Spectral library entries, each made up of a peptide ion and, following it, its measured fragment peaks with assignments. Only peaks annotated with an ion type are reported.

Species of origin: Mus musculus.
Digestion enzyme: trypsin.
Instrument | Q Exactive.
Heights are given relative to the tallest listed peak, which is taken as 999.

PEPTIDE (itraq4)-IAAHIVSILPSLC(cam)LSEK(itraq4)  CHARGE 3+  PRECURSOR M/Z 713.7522
    110.071: 185 imm. H
    145.108: 136 tag ion
    185.092: 112 int PS
    269.167: 446 b4^2
    274.122: 59 int LC(cam)
    280.165: 85 int LPS-H2O
    291.214: 428 y1
    298.176: 82 int LPS
    325.708: 509 b5^2
    375.242: 226 b6^2
    400.267: 228 b3
    402.247: 44 y2-H2O
    409.753: 999 b7-H2O^2
    418.759: 231 b7^2
    420.258: 103 y2
    458.206: 84 int PSLC(cam)
    466.295: 79 b8-H2O^2
    489.278: 48 y3-H2O
    507.289: 299 y3
    509.334: 176 a4
    537.326: 739 b4
    602.361: 49 y4-H2O
    620.373: 199 y4
    650.412: 205 b5
    749.481: 129 b6
    780.402: 225 y5
    818.500: 151 b7-H2O
    836.514: 52 b7
    931.588: 65 b8-H2O
    980.519: 97 y7
    1077.573: 476 y8
Probability: 99%

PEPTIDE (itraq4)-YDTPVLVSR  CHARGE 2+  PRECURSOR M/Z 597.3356
    136.076: 50 imm. Y
    145.108: 335 tag ion
    158.092: 108 y1-NH3
    169.134: 57 int PV-CO
    175.119: 449 y1
    197.128: 98 int PV
    213.159: 40 int VL
    245.124: 154 y2-NH3
    262.151: 102 y2
    280.178: 81 a1
    298.176: 35 int TPV
    308.173: 153 b1
    310.212: 165 int PVL
    344.193: 61 y3-NH3
    361.219: 71 y3
    409.280: 58 int PVLV
    411.260: 48 int TPVL
    413.202: 41 int DTPV
    423.199: 503 b2
    457.277: 45 y4-NH3
    474.303: 90 y4
    496.252: 66 a3
    506.237: 197 b3-H2O
    524.247: 221 b3
    573.373: 76 y5
    588.331: 122 parent-H2O^2
    652.416: 46 y6-H2O
    653.399: 70 y6-NH3
    670.425: 855 y6
    692.375: 35 a5
    720.369: 325 b5
    753.461: 68 y7-H2O
    771.472: 999 y7
    805.459: 42 a6
    833.453: 133 b6
    868.488: 60 y8-H2O
    886.499: 668 y8
Probability: 99%

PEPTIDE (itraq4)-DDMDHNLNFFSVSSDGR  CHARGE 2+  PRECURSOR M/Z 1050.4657
    110.071: 226 imm. H
    120.081: 90 imm. F
    145.109: 178 tag ion
    158.092: 123 y1-NH3
    175.119: 175 y1
    215.114: 95 y2-NH3
    228.134: 62 int NL
    232.140: 911 y2
    235.107: 68 int FS
    252.109: 67 int HN
    253.094: 80 int DH
    260.136: 171 b1
    365.195: 65 int HNL
    375.163: 753 b2
    478.211: 79 a3
    506.204: 233 b3
    521.231: 168 y5
    621.232: 999 b4
    707.332: 192 y7
    730.296: 118 a5
    758.294: 194 b5
    854.401: 91 y8
    872.336: 204 b6
    985.415: 76 b7
    1001.480: 175 y9
    1098.493: 63 y10-NH3
    1099.462: 96 b8
    1115.511: 137 y10
    1228.596: 158 y11
    1342.636: 145 y12
    1479.701: 74 y13
Probability: 99%

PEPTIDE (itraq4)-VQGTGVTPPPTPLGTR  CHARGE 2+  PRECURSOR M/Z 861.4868
    145.109: 694 tag ion
    175.119: 453 y1
    216.182: 264 a1
    244.177: 383 b1
    268.165: 77 int PLG
    278.150: 72 int TPP-H2O
    296.160: 126 int TPP
    333.188: 84 y3
    372.236: 256 b2
    393.213: 144 int TPPP
    429.258: 183 b3
    512.296: 184 b4-H2O
    526.300: 158 y5-NH3
    530.307: 129 b4
    543.330: 231 y5
    569.317: 182 b5-H2O
    587.322: 418 b5
    658.400: 112 a6
    686.392: 225 b6
    741.428: 141 y7
    769.434: 142 b7-H2O
    787.444: 77 b7
    821.451: 258 y8-NH3
    838.477: 246 y8
    918.506: 254 y9-NH3
    935.530: 999 y9
    1036.581: 277 y10
    1135.650: 73 y11
    1192.669: 156 y12
    1350.735: 164 y14
    1461.776: 73 y15-NH3
    1478.798: 125 y15
Probability: 99%

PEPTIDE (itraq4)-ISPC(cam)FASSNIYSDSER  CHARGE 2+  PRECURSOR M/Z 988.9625
    112.087: 89 imm. R-NH3
    120.081: 78 imm. F
    136.076: 228 imm. Y
    145.109: 999 tag ion
    158.093: 148 y1-NH3
    175.119: 881 y1
    230.199: 188 a1
    258.193: 237 b1
    345.225: 162 b2
    391.193: 782 y3
    405.159: 113 int PC(cam)F
    476.198: 119 int PC(cam)FA
    756.317: 239 y6
    869.388: 184 y7
    1157.503: 308 y10
    1228.534: 258 y11
    1632.693: 188 y14
Probability: 99%